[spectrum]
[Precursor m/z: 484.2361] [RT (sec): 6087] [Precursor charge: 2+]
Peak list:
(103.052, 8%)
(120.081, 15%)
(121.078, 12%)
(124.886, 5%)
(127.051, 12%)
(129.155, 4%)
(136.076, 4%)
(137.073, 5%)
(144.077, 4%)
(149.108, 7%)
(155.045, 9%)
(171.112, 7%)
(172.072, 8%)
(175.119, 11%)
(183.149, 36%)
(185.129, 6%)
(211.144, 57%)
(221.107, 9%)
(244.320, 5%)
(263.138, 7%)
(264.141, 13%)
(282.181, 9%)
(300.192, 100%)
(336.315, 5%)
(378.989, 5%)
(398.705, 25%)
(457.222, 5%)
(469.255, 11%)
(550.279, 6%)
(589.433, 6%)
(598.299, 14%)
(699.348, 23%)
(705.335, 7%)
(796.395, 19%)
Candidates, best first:
* GNPTEFFR (prob. 0.99)
Modifications: none
Monoisotopic mass: 966.4559 Da
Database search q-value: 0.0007
Observed mass: 966.458 Da
Assignments:
120.08: imm F
144.08: a2
155.05: b2-NH3
172.07: b2
175.12: y1
398.71: y6^2
469.26: y3
598.30: y4
699.35: y5
796.40: y6

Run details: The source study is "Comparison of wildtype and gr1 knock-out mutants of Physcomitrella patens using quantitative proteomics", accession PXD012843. The sample comes from Physcomitrium patens. The enzyme used for digestion was trypsin. The spectra come from Q Exactive, and fragmentation was by HCD.